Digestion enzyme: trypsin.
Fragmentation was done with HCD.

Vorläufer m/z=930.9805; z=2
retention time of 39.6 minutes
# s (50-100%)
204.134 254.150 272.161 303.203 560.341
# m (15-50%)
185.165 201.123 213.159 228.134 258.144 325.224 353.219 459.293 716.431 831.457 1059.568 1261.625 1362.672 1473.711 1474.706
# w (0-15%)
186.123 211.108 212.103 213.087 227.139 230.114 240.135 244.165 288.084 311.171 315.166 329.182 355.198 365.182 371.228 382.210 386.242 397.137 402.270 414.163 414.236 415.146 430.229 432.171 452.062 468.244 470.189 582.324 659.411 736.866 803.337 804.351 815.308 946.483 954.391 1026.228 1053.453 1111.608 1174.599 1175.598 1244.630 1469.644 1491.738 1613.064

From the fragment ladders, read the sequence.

With a charge of 2+, the precursor at m/z 930.9805 amounts to 1859.946 Da as a neutral molecule.

Reading from the C-terminal end, the y series starts at water plus a proton (19.018):
y2 204.134: +185.116 = a gap consistent with G + K
y3 303.203: +99.069 = V
y4 402.270: +99.067 = V
y5 459.293: +57.023 = G
y6 560.341: +101.048 = T
y7 659.411: +99.070 = V
y8 716.431: +57.020 = G
y9 831.457: +115.026 = D
y10 946.483: +115.026 = D
y11 1059.568: +113.085 = L/I
y12 1174.599: +115.031 = D
y13 1261.625: +87.026 = S
y14 1362.672: +101.047 = T
What remains between the final y ion and the whole peptide (MH+)? 498.28 = an unresolved gap

b series from the N-terminal end, starting value H+ (1.007):
b? 272.161: +271.154 = an unresolved gap
b? 371.228: +99.067 = V

From b 371.228, y 1362.672 and the neutral mass: 128.06 = Q

Together the steps give {271.154}VQTSDLDDGVTGVV{185.116}, with each open stretch written as its mass. Each L may be isoleucine.

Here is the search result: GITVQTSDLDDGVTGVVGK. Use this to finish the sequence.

GIT accounts for the 271.154 gap (calc. 271.153).
GK accounts for the 185.116 gap (calc. 185.116).
Peptide mass: 1859.948 Da (calculated).

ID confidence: almost certain, 99%
Fragment annotation: 186.123 = y2-H2O, 201.123 = int(TV), 204.134 = y2, 212.103 = int(QT-H2O), 228.134 = int(VQ), 230.114 = int(QT), 240.135 = int(GVT-H2O), 244.165 = a3, 254.150 = b3-H2O, 258.144 = int(GVT), 272.161 = b3, 288.084 = int(DDG), 303.203 = y3, 311.171 = int(TVQ-H2O), 315.166 = int(GVTG), 329.182 = int(TVQ), 353.219 = b4-H2O, 371.228 = b4, 402.270 = y4, 430.229 = int(TVQT), 432.171 = int(QTSD), 459.293 = y5, 560.341 = y6, 582.324 = b6-H2O, 659.411 = y7, 716.431 = y8, 736.866 = y15-H2O++, 831.457 = y9, 946.483 = y10, 1059.568 = y11, 1174.599 = y12, 1175.598 = y12 13C, 1261.625 = y13, 1362.672 = y14, 1473.711 = y15-NH3, 1474.706 = y15-NH3 13C